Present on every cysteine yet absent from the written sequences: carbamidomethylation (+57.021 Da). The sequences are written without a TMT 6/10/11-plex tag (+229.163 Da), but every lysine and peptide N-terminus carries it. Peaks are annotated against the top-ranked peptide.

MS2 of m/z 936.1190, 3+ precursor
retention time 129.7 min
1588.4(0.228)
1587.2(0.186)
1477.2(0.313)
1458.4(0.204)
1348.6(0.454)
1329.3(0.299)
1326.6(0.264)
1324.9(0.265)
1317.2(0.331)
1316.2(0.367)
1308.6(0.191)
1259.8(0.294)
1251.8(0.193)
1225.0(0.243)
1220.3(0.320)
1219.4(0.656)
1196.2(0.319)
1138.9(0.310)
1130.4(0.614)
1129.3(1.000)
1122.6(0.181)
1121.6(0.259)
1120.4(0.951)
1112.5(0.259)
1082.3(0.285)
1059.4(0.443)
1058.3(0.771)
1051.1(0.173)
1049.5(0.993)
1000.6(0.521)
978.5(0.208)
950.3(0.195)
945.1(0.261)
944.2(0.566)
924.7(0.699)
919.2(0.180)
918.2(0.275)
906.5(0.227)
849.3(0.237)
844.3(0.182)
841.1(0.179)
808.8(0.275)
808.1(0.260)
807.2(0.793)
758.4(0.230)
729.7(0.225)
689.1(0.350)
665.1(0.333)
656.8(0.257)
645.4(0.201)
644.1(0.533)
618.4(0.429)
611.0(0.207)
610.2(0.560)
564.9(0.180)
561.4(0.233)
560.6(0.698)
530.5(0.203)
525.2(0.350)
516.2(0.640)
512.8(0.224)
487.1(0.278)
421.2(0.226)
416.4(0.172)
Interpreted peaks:
487.1,b(3)
644.1,y(5)
665.1,y(11)++
689.1,b(5)
729.7,y(12)++
807.2,y(6)
808.1,y(6) isotope
844.3,y(14)++
849.3,b(6)
944.2,y(7)
945.1,y(7) isotope
950.3,b(7)
1000.6,b(17)++
1049.5,b(8)
1058.3,y(8)
1082.3,b(18)++
1120.4,b(9)
1121.6,b(9) isotope
1129.3,y(9)
1130.4,y(9) isotope
1138.9,b(19)++
1196.2,y(21)++ or b(20)++
1219.4,b(10)
1220.3,b(10) isotope
1225.0,y(22)++
1259.8,b(21)++
1316.2,b(22)++
1329.3,y(11)
1348.6,b(11)
1458.4,y(12)
Peptide call: EGAMACTVAVEESIANHYNNQIR
Confidence: almost certain
Molecular formula: C114[13C]4H189N34[15N]O40S2; Cleavages seen: 18 of 22; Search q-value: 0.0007; From protein: NADPH-dependent 3-demethoxyubiquinone 3-hydroxylase, mitochondrial (Coq7, P97478); Taxon: Mus musculus; Precursor neutral mass: 2805.335 Da; Residues whose order the peaks leave open: G2-A3, M4-A5, S13-I14, N20-Q21

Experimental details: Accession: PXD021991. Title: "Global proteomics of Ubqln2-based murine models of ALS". Species listed for the study: Homo sapiens and Mus musculus. Recorded for this sample: material: hippocampus; tmt channels: Ubqln2 knockout and wild type littermates mixed; method: TMT10-plex SPS-MS3, Orbitrap Fusion; fraction: 12. Cleavage enzyme: trypsin. The data were collected using CID fragmentation. Fragments were measured at unit resolution, so match them within 0.5 m/z.